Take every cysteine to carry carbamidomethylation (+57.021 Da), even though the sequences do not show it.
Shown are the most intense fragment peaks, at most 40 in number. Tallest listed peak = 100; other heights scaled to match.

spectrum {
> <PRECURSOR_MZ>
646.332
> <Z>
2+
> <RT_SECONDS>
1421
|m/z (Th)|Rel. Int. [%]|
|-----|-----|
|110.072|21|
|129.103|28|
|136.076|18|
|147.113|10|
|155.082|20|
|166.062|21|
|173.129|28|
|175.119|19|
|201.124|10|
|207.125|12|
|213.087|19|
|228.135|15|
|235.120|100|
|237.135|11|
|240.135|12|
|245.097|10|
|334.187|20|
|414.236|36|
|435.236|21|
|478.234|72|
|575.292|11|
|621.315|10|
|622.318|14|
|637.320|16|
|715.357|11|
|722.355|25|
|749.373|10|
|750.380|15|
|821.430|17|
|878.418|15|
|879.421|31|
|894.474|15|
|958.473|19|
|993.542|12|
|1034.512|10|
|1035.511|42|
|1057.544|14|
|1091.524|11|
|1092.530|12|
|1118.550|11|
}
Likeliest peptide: PHVAYFVPM[Oxidation]SK (98%)
Mods: oxidation on M9; Formula: C61H90N14O15S; Theoretical neutral mass: 1290.6431 Da; Bond coverage: 5 of 10; Species: Homo sapiens; Neutral mass: 1290.649 Da; Stretches of unproven order: P1-H2, A4-F6, P8-S10
Ions assigned: 110.07 (immonium H), 129.10 (y1-H2O), 136.08 (immonium Y), 147.11 (y1), 207.13 (a2), 235.12 (b2), 334.19 (b3), 414.24 (y4-CH4SO), 478.23 (y4), 637.32 (p-H2O²⁺), 715.36 (b6), 894.47 (y8-CH4SO), 958.47 (y8), 993.54 (y9-CH4SO), 1057.54 (y9)

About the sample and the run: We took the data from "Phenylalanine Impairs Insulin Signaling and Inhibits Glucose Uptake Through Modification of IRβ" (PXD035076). The specimen is from Homo sapiens. Sample details: strain: HepG2; material: cells; genotype: ectopic expression of FLAG-tagged insulin receptor; extract: anti-FLAG immunoprecipitation of insulin receptor, on-bead trypsin digest. Digestion: trypsin. The spectra come from Orbitrap Fusion Lumos, and fragmentation was by HCD.